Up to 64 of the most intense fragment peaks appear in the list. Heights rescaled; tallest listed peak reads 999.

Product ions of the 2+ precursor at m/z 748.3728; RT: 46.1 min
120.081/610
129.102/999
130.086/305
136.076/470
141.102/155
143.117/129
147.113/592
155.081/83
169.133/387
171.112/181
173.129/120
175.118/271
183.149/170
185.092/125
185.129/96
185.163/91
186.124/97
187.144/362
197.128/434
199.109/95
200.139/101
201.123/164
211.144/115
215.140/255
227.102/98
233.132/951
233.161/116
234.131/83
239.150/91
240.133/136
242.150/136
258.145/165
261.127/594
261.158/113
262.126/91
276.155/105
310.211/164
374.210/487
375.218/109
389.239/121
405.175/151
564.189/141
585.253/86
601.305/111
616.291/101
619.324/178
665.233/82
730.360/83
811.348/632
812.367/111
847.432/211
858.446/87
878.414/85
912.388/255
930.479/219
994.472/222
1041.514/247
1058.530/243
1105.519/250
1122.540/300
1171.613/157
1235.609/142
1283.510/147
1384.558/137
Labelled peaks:
147.113 → y_1+ +K
276.155 → y_2+ +E
389.239 → y_3+ +L
619.324 → y_5+ +TE
847.432 → y_7+ +VE
994.472 → y_8+ +M[+15.9949]
1122.540 → y_9+ +Q
1235.609 → y_10+ +I
261.127 → b_2+ +M[+15.9949]L
374.210 → b_3+ +I
129.102 → y_1-H2O+
130.086 → y_1-NH3+
258.145 → y_2-H2O+
930.479 → y_8-CH4SO+
1058.530 → y_9-CH4SO+
1105.519 → y_9-NH3+
1171.613 → y_10-CH4SO+
197.128 → b_2-CH4SO+
310.211 → b_3-CH4SO+
730.360 → b_6-H2O+
233.132 → a_2+
Candidate peptides:
1. M[+15.9949]LIQM[+15.9949]VETELEK: 0.99
Mods: oxidation on M1 and oxidation on M5; Error: +0.1 ppm; Bond coverage: 8 of 11; Residues whose order the peaks leave open: M1-L2, V6-E7, T8-E9

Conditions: Organism of origin: Arabidopsis thaliana. The study examines how Rubisco large subunit (RbcL) in Arabidopsis is processed at its N-terminus by chloroplast aminopeptidases (MetAP1C, AMPP2) and the acetyltransferase GNAT7. It asks how disrupting this pathway affects Rubisco assembly, stimulation and stability. This dataset is a quantitative proteome analysis related to AMPP2. Cleaved with trypsin. Instrument: Orbitrap Exploris 480 (fragmentation by HCD).